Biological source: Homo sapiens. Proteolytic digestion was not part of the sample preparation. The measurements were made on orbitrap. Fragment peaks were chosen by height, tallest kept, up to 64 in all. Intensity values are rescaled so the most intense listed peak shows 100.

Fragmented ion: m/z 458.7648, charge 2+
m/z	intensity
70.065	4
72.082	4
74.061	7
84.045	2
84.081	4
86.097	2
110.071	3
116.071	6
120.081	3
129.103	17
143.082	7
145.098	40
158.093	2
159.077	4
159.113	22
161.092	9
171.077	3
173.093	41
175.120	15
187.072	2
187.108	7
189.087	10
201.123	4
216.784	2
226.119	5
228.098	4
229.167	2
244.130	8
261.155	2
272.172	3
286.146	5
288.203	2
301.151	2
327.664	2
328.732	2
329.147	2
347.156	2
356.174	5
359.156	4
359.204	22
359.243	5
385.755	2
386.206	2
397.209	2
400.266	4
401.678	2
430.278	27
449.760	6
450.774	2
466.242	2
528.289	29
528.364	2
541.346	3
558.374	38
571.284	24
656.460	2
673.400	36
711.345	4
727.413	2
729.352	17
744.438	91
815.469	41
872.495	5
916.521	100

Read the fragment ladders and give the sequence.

Converting the precursor at m/z 458.7648 (2+) to neutral mass gives 915.515 Da.

Starting from water plus a proton (19.018), the y series reads from the C-terminus:
y1 175.120: +156.102 = R
y2 288.203: +113.083 = L/I
y3 359.243: +71.040 = A
y4 430.278: +71.035 = A
y5 558.374: +128.096 = K
y6 673.400: +115.026 = D
y7 744.438: +71.038 = A
y8 815.469: +71.031 = A
Spacing between the final y ion and MH+: 101.05 = T

From a start of one proton (1.007), the b ions read from the N-terminal end:
b2 173.093: +172.086 = a gap that may be A + T (this step gives no order)
b3 244.130: +71.037 = A
b4 359.156: +115.026 = D

TAADKAAIR matches; calculated mass 915.514 Da. The masses do not tell L from I, so that choice is not read from the ladders.

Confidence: 0.99
Identified fragments:
m/z 74.06: a1
m/z 84.08: imm. K-NH3
m/z 86.10: imm. L/I
m/z 143.08: internal-AA
m/z 145.10: a2
m/z 158.09: y1-NH3
m/z 159.08: internal-AD-CO
m/z 173.09: b2
m/z 175.12: y1
m/z 187.07: internal-AD
m/z 226.12: b3-H2O
m/z 244.13: b3
m/z 288.20: y2
m/z 359.16: b4
m/z 359.24: y3
m/z 386.21: internal-AADK
m/z 430.28: y4
m/z 449.76: precursor-H2O++
m/z 541.35: y5-NH3
m/z 558.37: y5
m/z 673.40: y6
m/z 727.41: y7-NH3
m/z 744.44: y7
m/z 815.47: y8
m/z 916.52: precursor